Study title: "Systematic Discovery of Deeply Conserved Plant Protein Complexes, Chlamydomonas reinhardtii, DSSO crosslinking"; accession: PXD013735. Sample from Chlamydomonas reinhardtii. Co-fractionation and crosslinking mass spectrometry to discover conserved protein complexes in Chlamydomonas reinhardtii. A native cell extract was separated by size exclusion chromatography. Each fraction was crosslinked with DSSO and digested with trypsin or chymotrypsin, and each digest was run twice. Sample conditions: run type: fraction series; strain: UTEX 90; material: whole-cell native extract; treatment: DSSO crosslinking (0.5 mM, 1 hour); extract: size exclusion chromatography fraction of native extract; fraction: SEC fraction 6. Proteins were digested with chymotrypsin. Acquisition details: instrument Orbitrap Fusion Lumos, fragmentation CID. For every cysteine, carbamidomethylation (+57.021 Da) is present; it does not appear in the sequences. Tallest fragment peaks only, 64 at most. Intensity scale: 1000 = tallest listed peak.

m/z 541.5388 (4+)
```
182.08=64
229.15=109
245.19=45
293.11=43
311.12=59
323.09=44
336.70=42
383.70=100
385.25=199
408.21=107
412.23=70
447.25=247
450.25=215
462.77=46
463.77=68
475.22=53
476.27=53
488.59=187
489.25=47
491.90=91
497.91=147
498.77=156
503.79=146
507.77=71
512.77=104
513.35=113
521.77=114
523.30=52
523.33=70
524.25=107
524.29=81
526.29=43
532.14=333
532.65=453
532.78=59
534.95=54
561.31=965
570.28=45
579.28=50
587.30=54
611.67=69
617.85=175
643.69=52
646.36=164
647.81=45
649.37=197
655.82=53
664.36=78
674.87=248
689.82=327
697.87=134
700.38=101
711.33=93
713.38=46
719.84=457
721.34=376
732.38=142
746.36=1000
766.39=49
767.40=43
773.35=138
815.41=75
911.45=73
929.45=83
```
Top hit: GCLKGALDGGLDIPHNEKRL
Confidence in the match: 99%
Mods: only the fixed ones
Elemental formula: C92H155N29O29S
Theoretical neutral mass: 2162.1266 Da
Mass error: -0.2 ppm
Matched intensity: 39%
Protein: Large ribosomal subunit protein uL18 C-terminal eukaryotes domain-containing protein (CHLRE_14g621450v5, A8HP55)
Residues: 161-180
Protein's organism: Chlamydomonas reinhardtii
Measured neutral mass: 2162.126 Da
Order not fixed by the main ion series: G1-C2, K4-A6, P14-L20
What each peak is: 408.21 b8++; 412.23 y10+++; 447.25 y7++; 450.25 y12+++; 488.59 y13+++; 503.79 y8++; 512.77 b11-H2O++; 521.77 b11++; 526.29 y14+++; 561.31 y9++; 579.28 b12++; 587.30 b6+; 611.67 y17+++; 617.85 y10++; 646.36 y11++; 649.37 y18+++; 674.87 y12++; 700.38 b7+; 732.38 y13++; 815.41 b8+; 911.45 b10-H2O+; 929.45 b10+